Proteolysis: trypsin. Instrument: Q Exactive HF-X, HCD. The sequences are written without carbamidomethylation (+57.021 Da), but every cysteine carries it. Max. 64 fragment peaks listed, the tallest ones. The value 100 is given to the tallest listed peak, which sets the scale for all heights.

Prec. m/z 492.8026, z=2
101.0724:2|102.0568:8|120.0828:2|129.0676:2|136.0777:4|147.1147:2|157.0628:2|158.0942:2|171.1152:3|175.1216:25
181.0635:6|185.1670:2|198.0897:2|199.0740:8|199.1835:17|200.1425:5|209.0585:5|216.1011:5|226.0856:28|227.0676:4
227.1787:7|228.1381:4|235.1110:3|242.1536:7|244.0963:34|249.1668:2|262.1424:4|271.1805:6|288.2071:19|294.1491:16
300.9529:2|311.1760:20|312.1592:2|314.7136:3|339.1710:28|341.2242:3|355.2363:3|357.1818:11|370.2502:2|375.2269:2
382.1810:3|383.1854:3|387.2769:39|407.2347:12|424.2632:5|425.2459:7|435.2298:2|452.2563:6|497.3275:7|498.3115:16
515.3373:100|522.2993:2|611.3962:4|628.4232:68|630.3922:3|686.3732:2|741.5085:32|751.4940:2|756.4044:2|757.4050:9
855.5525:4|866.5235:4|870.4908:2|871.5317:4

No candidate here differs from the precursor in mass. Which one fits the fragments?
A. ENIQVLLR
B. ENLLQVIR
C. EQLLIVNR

Choice B (ENLLQVIR).

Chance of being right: 99%
Annotated peaks: y(1) at 175.1216 | y(2) at 288.2071 | y(3) at 387.2769 | y(4) at 515.3373 | y(5) at 628.4232 | y(5)++ at 314.7136 | y(6) at 741.5085 | y(7) at 855.5525 | b(2) at 244.0963 | b(3) at 357.1818 | y(1)-NH3 at 158.0942 | y(2)-NH3 at 271.1805 | y(3)-NH3 at 370.2502 | y(4)-H2O at 497.3275 | y(4)-NH3 at 498.3115 | y(5)-NH3 at 611.3962 | b(2)-H2O at 226.0856 | b(2)-NH3 at 227.0676 | b(3)-H2O at 339.1710 | b(4)-H2O at 452.2563 | a(1) at 102.0568 | a(2) at 216.1011 | internal LL-CO at 199.1835 | internal NL-CO at 200.1425 | internal LL at 227.1787 | internal NL at 228.1381 | internal LQ at 242.1536 | internal NLL at 341.2242 | internal LLQ at 355.2363 | imm(Q) at 101.0724